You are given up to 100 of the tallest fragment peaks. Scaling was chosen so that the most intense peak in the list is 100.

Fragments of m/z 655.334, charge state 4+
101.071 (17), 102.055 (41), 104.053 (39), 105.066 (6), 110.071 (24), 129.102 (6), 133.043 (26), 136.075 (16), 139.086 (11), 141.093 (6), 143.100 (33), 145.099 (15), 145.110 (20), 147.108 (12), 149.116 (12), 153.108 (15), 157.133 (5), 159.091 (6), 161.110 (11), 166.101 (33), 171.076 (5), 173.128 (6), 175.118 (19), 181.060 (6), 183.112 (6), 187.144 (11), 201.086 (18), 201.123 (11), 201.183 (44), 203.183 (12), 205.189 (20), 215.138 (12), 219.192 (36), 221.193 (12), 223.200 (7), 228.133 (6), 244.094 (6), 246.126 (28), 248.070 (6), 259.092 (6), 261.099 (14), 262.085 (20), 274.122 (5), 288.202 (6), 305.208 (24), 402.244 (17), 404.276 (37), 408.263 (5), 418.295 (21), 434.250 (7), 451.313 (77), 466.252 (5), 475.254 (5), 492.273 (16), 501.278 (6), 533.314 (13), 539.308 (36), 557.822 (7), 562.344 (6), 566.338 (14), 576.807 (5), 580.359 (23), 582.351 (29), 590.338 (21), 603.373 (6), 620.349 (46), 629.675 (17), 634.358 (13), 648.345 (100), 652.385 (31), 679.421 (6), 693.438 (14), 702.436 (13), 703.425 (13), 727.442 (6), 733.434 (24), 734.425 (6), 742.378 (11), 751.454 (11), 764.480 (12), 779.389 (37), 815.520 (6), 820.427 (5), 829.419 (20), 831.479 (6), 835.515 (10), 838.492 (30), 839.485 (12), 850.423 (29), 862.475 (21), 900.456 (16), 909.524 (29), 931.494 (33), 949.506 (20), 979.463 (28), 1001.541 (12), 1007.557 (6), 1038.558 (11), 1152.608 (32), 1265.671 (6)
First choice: (+304.21)-VEDMAELTC(+57.02)LNEASVLHNLR - firm
Formula: C103[13C]7H184N31[15N]O37S2; Theoretical neutral mass: 2617.3147 Da; Explained intensity: 38%; Bond coverage: 17 of 19
Fragment annotation: 102.06: immonium E, 104.05: immonium M, 110.07: immonium H, 133.04: immonium C(cam), 175.12: y1, 288.20: y2, 402.24: y3, 404.28: b1, 533.31: b2, 539.31: y4, 576.81: y10^2, 620.35: a3, 648.35: b3, 652.39: y5, 734.43: y6-NH3, 751.45: y6, 779.39: b4, 820.43: y14^2, 838.49: y7, 850.42: b5, 909.52: y8, 979.46: b6, 1038.56: y9, 1152.61: y10, 1265.67: y11

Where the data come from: The proteins underwent trypsin digestion. Data were collected on Q Exactive.